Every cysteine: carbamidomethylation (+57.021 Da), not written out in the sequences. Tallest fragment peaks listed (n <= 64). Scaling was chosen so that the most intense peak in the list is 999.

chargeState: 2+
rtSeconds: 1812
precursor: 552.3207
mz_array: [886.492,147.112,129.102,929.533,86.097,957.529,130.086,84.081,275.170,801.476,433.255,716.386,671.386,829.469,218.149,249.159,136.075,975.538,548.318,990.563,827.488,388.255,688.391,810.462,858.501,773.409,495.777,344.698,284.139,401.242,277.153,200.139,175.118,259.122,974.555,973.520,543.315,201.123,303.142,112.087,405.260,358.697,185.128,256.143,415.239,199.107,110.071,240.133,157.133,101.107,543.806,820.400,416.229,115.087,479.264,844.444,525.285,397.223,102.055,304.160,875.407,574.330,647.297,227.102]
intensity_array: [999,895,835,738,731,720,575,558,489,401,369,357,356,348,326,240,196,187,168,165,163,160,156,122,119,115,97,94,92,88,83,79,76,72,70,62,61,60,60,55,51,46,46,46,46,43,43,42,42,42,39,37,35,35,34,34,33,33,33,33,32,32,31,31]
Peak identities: y(1) (147.112), y(2) (218.149), y(3) (275.170), y(4) (388.255), y(5) (574.330), y(6) (671.386), y(7) (827.488), y(8)^2 (495.777), b(2) (277.153), b(3) (433.255), b(5) (716.386), b(5)^2 (358.697), b(6) (829.469), b(6)^2 (415.239), b(7) (886.492), b(8) (957.529), b(8)^2 (479.264), y(1)-H2O (129.102), y(1)-NH3 (130.086), y(2)-H2O (200.139), y(2)-NH3 (201.123), y(7)-NH3 (810.462), y(8)-NH3 (973.520), b(3)-NH3 (416.229), a(2) (249.159), a(3) (405.260), a(5) (688.391), a(6) (801.476), a(7) (858.501), a(8) (929.533), parent-H2O^2 (543.315), parent-NH3^2 (543.806), PW-CO internal (256.143), PW internal (284.139), PWL internal (397.223), PWLGA internal (525.285), imm. K-NH3 (84.081), imm. L/I (86.097), imm. K (101.107), imm. R-NH3 (112.087), imm. Y (136.075)
Assignment: LYRPWLGAK
Match probability: 99%
PTMs: none
Elemental formula: C54H82N14O11
Share of listed intensity explained: 87%
Bonds covered: 8 of 8
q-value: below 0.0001
Protein: Sulfite reductase [NADPH] subunit beta (SMACR_07163, A0A8S8ZTY8)
Taxon: Sordaria macrospora
Observed mass: 1102.627 Da
Order not shown by the fragments: none

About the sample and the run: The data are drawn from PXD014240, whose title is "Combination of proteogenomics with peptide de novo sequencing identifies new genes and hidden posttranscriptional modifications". Sample origin: Sordaria macrospora. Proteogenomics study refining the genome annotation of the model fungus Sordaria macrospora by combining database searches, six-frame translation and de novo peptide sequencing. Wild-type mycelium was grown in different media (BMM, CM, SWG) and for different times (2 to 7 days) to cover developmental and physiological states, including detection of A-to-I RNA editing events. Proteolysis was carried out with trypsin.